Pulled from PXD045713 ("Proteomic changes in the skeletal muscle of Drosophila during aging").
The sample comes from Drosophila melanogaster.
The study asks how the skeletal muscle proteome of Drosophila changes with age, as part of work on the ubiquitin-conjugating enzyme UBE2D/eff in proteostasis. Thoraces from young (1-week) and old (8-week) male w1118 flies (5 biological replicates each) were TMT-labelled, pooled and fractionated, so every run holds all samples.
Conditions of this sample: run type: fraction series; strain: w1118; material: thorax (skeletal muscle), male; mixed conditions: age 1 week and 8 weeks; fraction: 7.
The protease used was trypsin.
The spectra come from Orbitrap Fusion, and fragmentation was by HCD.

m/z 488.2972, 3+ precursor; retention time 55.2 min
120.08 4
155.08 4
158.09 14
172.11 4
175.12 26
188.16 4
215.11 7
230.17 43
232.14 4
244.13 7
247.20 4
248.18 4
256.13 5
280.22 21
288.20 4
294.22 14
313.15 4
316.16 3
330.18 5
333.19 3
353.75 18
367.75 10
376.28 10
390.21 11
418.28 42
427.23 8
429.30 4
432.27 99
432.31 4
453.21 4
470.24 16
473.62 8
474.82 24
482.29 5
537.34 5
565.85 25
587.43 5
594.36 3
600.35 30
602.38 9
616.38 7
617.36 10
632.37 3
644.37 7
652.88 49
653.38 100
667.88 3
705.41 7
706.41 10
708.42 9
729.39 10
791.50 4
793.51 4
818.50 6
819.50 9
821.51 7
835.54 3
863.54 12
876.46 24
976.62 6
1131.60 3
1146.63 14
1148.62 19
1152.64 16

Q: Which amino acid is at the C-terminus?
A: Arginine, symbol R.

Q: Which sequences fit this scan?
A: (tmt)-K(tmt)FELPGTGR (prob. 0.99)

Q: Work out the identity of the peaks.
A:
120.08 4 immonium F
155.08 4 PG internal
158.09 14 y1-NH3
172.11 4 ?
175.12 26 y1
188.16 4 ?
215.11 7 y2-NH3
230.17 43 cleaved tag
232.14 4 y2
244.13 7 y5++
247.20 4 ?
248.18 4 ?
256.13 5 PGT internal
280.22 21 ?
288.20 4 ?
294.22 14 b1++
313.15 4 PGTG internal
316.16 3 y3-NH3
330.18 5 ?
333.19 3 y3
353.75 18 ?
367.75 10 b2++
376.28 10 ?
390.21 11 y4
418.28 42 ?
427.23 8 ?
429.30 4 ?
432.27 99 b3++
432.31 4 ?
453.21 4 ?
470.24 16 y5-NH3
473.62 8 ?
474.82 24 ?
482.29 5 prec-H2O+++
537.34 5 b5++
565.85 25 b6++
587.43 5 b1
594.36 3 ?
600.35 30 y6
602.38 9 ?
616.38 7 b7++
617.36 10 ?
632.37 3 ?
644.37 7 ?
652.88 49 ?
653.38 100 ?
667.88 3 ?
705.41 7 ?
706.41 10 ?
708.42 9 ?
729.39 10 y7
791.50 4 ?
793.51 4 ?
818.50 6 ?
819.50 9 ?
821.51 7 ?
835.54 3 a3
863.54 12 b3
876.46 24 y8
976.62 6 b4
1131.60 3 ?
1146.63 14 ?
1148.62 19 ?
1152.64 16 ?

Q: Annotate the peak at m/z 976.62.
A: The m/z 976.62 peak is b4, meaning the first 4 residues (KFEL), charge 1+.